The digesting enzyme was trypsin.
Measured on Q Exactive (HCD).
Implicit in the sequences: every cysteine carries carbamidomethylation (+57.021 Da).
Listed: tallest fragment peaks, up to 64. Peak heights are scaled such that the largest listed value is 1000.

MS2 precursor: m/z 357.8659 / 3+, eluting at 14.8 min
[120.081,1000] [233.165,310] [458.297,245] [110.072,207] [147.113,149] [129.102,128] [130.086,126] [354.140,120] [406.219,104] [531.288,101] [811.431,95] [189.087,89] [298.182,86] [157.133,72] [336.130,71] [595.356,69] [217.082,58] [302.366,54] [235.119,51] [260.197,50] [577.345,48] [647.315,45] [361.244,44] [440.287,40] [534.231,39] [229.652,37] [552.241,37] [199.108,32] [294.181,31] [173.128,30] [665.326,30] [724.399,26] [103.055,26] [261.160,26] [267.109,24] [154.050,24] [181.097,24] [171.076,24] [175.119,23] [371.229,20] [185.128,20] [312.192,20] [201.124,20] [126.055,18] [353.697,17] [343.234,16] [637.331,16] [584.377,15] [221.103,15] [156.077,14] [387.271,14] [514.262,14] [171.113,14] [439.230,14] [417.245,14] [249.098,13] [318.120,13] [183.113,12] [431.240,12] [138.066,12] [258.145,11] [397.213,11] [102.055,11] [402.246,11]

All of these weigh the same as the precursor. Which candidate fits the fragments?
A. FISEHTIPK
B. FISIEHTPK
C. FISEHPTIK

C. b and y ions that find a matching peak: 9 for A, 5 for B and 11 for C.

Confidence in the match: secure, 99%
Identified fragments:
  147.113 y1
  260.197 y2
  361.244 y3
  458.297 y4
  229.652 y4^2
  595.356 y5
  298.182 y5^2
  724.399 y6
  811.431 y7
  406.219 y7^2
  261.160 b2
  129.102 y1-18
  130.086 y1-17
  343.234 y3-18
  440.287 y4-18
  577.345 y5-18
  353.697 y6-18^2
  397.213 y7-18^2
  233.165 a2
  171.113 internal PT-28
  173.128 internal IS-28
  181.097 internal PT-18
  183.113 internal IS-18
  189.087 internal SE-28
  199.108 internal PT
  201.124 internal IS
  217.082 internal SE
  235.119 internal HP
  249.098 internal EH-18
  267.109 internal EH
  294.181 internal PTI-18
  312.192 internal PTI
  336.130 internal SEH-18
  354.140 internal SEH
  102.055 imm(E)
  110.072 imm(H)
  120.081 imm(F)